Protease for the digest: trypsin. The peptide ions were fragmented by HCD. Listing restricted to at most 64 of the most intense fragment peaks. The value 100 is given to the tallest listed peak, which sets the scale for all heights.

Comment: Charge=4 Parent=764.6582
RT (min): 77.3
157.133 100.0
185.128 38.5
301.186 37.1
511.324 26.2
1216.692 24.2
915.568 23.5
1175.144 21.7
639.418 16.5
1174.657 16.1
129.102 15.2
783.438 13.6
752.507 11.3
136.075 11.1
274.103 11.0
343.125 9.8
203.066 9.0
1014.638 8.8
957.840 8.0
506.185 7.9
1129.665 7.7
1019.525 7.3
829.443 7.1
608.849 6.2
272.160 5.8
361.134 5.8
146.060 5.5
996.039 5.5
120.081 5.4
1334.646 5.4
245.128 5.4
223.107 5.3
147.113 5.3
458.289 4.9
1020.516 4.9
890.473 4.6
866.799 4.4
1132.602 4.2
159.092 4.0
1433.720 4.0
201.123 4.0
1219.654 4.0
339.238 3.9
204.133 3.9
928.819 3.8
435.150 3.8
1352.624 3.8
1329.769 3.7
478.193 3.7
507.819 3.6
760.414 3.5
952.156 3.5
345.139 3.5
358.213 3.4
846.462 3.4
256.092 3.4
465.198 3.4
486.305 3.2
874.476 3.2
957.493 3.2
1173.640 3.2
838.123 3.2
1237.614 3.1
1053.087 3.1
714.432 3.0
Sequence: ALSDASYPFIKDIDW[+3.9949]LSDVYLKPLPGK
P(correct): 85%
Not ruled out: something unlisted (15%)
PTMs: oxidation to kynurenine on W15 | Chemical formula: C144H219N31O42 | Explained intensity: 79% | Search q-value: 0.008 | Residues whose order the peaks leave open: A1-L2, S6-Y7, P8-I10, K11-D12, I13-W15, P23-L24
Labelled peaks: {"a_2": 157.133, "b_2": 185.128, "y_3": 301.186, "y_5": 511.324, "y_11": 1216.692, "y_8": 915.568, "y_6": 639.418, "y_20(2+)": 1174.657, "y_1-H2O": 129.102, "y_20(3+)": 783.438, "y_7": 752.507, "imm. Y": 136.075, "int(SDA)": 274.103, "int(SD)": 203.066, "y_9": 1014.638, "y_25(3+)": 957.840, "y_10": 1129.665, "y_11(2+)": 608.849, "b_3": 272.160, "int(SDAS)": 361.134, "y_17(2+)": 996.039, "imm. F": 120.081, "int(PF)": 245.128, "y_1": 147.113, "y_8(2+)": 458.289, "y_23(3+)": 890.473, "y_22(3+)": 866.799, "imm. W": 159.092, "int(LS)": 201.123, "int(LKP)": 339.238, "y_2": 204.133, "y_24(3+)": 928.819, "y_12": 1329.769, "y_9(2+)": 507.819, "p-NH3(4+)": 760.414, "int(PFI)": 358.213, "int(SDA-H2O)": 256.092, "int(SDVY)": 465.198, "int(PFIK)": 486.305, "y_15(2+)": 874.476}